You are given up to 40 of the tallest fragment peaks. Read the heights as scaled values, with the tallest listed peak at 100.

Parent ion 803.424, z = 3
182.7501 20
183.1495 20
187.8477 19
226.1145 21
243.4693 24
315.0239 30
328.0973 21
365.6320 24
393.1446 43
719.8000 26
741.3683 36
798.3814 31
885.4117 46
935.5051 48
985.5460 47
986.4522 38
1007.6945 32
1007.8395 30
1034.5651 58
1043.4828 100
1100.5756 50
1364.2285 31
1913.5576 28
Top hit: LPPGLSMLGSVVTLGTSGFTSMQK, 60%; or something unlisted, 40%
Ion assignments:
* 183.1495 = a2
* 741.3683 = y6
* 798.3814 = y7
* 885.4117 = y8
* 935.5051 = b10-18
* 986.4522 = y9
* 1034.5651 = b11-18
* 1043.4828 = y10

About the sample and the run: Source species: Saccharomyces cerevisiae. Experimental condition: material: affinity pull-down eluate. Peptides were generated by digestion with trypsin. The mass spectrometer was Orbitrap Fusion Lumos. Charge deconvolution was applied to those fragments whose charge was readable.